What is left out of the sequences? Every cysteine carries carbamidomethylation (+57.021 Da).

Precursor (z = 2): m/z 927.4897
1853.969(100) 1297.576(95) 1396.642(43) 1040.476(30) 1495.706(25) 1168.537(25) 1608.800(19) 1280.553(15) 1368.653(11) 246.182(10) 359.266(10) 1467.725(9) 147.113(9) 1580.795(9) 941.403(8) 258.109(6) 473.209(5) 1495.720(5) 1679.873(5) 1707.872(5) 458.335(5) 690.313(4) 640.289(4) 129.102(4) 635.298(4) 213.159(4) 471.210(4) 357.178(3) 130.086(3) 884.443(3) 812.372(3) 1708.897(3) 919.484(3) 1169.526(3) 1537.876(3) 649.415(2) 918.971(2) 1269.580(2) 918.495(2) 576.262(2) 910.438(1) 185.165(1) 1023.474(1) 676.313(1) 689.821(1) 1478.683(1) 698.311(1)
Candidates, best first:
1) NSDRPQNEVQEVVLVK: 0.99
Modifications: none | Chemical formula: C78H132N24O28 | Calculated mass: 1852.9643 Da | Precursor error: +0.3 ppm | Cleavages seen: 11 of 15 | Protein match: Secernin-3 (LOC113495543, A0A7E5VP53) | Position in protein: 29-44 | Organism: Trichoplusia ni | Measured neutral mass: 1852.965 Da | Order not fixed by the main ion series: N1-D3, P5-N7
Ion assignments:
* 1853.969 = p
* 1297.576 = b11
* 1396.642 = b12
* 1040.476 = b9
* 1168.537 = b10
* 1608.800 = b14
* 1280.553 = b11-NH3
* 1368.653 = a12
* 246.182 = y2
* 359.266 = y3
* 1467.725 = a13
* 147.113 = y1
* 941.403 = b8
* 258.109 = internal-QE
* 473.209 = b4
* 1495.720 = b13
* 1679.873 = a15
* 1707.872 = b15
* 458.335 = y4
* 690.313 = b12-NH3++
* 640.289 = b11-H2O++
* 129.102 = y1-H2O
* 213.159 = internal-VL
* 471.210 = b8++
* 357.178 = internal-EVQ
* 130.086 = y1-NH3
* 812.372 = b7
* 1537.876 = y13
* 918.971 = p-NH3++
* 1269.580 = a11
* 918.495 = p-H2O++
* 576.262 = b10-NH3++
* 185.165 = internal-VL-CO
* 689.821 = b12-H2O++
* 1478.683 = b13-NH3

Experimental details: Organisms in this study: Spodoptera frugiperda and Trichoplusia ni. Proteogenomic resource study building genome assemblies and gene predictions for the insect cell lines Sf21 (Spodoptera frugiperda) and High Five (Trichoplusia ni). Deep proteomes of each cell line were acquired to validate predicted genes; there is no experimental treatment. Recorded for this sample: strain: High Five; material: cells; extract: tryptic peptides, high pH reversed-phase prefractionated; method: MaxQuant Andromeda peak list, HCD FTMS. Digestion protease: trypsin. Processing: isotope clusters collapsed and converted to charge 1; other peaks left as measured.